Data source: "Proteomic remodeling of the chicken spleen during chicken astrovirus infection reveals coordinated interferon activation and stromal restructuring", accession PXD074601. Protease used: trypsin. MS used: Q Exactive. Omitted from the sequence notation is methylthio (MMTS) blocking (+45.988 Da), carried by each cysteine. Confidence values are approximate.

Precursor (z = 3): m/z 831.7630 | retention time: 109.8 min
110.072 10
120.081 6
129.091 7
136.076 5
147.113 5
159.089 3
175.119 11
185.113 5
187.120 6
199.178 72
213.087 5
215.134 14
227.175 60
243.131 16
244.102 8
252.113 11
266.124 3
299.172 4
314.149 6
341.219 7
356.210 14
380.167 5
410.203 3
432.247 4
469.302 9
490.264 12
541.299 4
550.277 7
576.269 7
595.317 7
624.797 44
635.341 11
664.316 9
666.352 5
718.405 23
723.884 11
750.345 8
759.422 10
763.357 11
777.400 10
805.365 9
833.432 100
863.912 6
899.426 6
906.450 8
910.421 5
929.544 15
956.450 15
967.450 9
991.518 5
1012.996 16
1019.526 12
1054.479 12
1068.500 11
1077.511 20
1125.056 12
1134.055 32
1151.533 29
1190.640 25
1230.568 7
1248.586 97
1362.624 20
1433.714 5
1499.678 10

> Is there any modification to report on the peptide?
Nope.

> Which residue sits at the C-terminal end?
Arginine (R)

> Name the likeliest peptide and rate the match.
LLLELNAVQHNPPSGFSADEVSR - very strong, 99%

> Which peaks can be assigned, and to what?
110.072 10 immonium H
120.081 6 immonium F
129.091 7 none
136.076 5 none
147.113 5 none
159.089 3 none
175.119 11 y(1)
185.113 5 none
187.120 6 none
199.178 72 a(2)
213.087 5 none
215.134 14 none
227.175 60 b(2)
243.131 16 internal-LE
244.102 8 none
252.113 11 none
266.124 3 internal-QH
299.172 4 internal-LNA
314.149 6 none
341.219 7 none
356.210 14 none
380.167 5 internal-QHN
410.203 3 none
432.247 4 none
469.302 9 b(4)
490.264 12 y(4)
541.299 4 none
550.277 7 none
576.269 7 y(11)^2
595.317 7 none
624.797 44 y(12)^2
635.341 11 none
664.316 9 none
666.352 5 none
718.405 23 none
723.884 11 none
750.345 8 y(14)^2
759.422 10 none
763.357 11 y(7)
777.400 10 none
805.365 9 y(15)-H2O^2
833.432 100 none
863.912 6 y(16)^2
899.426 6 y(17)^2
906.450 8 none
910.421 5 y(8)
929.544 15 none
956.450 15 y(18)^2
967.450 9 y(9)
991.518 5 none
1012.996 16 y(19)^2
1019.526 12 none
1054.479 12 y(10)
1068.500 11 y(20)-H2O^2
1077.511 20 y(20)^2
1125.056 12 y(21)-H2O^2
1134.055 32 y(21)^2
1151.533 29 y(11)
1190.640 25 none
1230.568 7 y(12)-H2O
1248.586 97 y(12)
1362.624 20 y(13)
1433.714 5 none
1499.678 10 y(14)

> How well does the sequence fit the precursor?
The calculated m/z comes out at 831.7626, for an error of +0.5 ppm.

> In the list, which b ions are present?
b2 and b4.